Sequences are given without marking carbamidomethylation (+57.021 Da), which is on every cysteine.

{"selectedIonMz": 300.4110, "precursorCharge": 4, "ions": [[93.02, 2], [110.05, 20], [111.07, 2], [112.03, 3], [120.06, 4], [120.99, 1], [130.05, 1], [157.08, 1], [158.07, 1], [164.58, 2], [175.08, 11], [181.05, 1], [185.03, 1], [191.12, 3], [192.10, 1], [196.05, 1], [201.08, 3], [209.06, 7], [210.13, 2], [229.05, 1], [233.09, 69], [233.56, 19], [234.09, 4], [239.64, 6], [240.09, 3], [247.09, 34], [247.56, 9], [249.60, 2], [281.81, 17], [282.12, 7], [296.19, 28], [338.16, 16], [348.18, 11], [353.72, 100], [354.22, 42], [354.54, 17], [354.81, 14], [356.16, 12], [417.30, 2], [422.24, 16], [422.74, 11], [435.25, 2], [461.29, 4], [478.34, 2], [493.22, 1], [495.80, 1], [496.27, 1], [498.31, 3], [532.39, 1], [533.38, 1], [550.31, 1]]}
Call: HAFHDIFRR
Est. probability: 99%
Molecular formula: C55H79N19O12; Calculated mass: 1197.6156 Da; Error: -0.6 ppm; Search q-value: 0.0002; Protein: Phosphoribulokinase (BAE27_08340, A0A1E7YM60); Residues: 23-31; Measured neutral mass: 1197.615 Da; Stretches of unproven order: H1-A2, D5-I6, F7-R8
Explained peaks: 110.05 = imm H, 120.06 = imm F, 175.08 = y1, 191.12 = b2-18, 209.06 = b2, 239.64 = y3^2, 247.09 = b4^2, 281.81 = y6^3, 338.16 = b3-18, 353.72 = y5^2, 356.16 = b3, 422.24 = y6^2, 461.29 = y3-17

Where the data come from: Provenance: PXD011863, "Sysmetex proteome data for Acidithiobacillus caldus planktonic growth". Sample: Acidithiobacillus caldus. The sample: material: planktonic cells. Proteins were subjected to digestion with trypsin. These spectra were measured on LTQ Orbitrap Elite. Low-resolution MS/MS; allow 0.5 m/z on fragment masses.